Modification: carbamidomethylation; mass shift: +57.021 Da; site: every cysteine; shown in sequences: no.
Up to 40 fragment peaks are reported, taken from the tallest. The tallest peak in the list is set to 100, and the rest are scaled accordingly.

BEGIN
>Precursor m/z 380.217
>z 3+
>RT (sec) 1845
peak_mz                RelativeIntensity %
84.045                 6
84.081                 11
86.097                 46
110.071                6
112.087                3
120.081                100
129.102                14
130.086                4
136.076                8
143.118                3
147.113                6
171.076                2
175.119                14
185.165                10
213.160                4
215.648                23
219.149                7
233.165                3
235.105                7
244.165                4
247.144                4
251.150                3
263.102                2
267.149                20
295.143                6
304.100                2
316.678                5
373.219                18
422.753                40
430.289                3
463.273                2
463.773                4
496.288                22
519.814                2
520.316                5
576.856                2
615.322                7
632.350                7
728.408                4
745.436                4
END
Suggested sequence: FFVLSDVRR [very high]
Formula: C53H83N15O13
Calculated mass: 1137.6295 Da
Bond coverage: 6 of 8
Neutral mass: 1137.629 Da
Stretches of unproven order: S5-D6, V7-R8
Peak assignments:
86.097 → imm L/I
112.087 → imm R-NH3
120.081 → imm F
175.119 → y1
185.165 → internal VL-CO
213.160 → internal VL
215.648 → y3 2+
219.149 → internal FV-CO
247.144 → internal FV
267.149 → a2
295.143 → b2
316.678 → y5 2+
373.219 → y6 2+
422.753 → y7 2+
430.289 → y3
496.288 → y8 2+
615.322 → y5-NH3
632.350 → y5
728.408 → y6-NH3
745.436 → y6

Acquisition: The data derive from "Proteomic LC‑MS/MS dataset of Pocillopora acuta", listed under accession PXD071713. Organism: Pocillopora acuta. Sample conditions: material: whole larvae (pool of 10); time: stage 4 settler. Proteins were proteolysed with trypsin. Spectra from Q Exactive HF, fragmentation method HCD.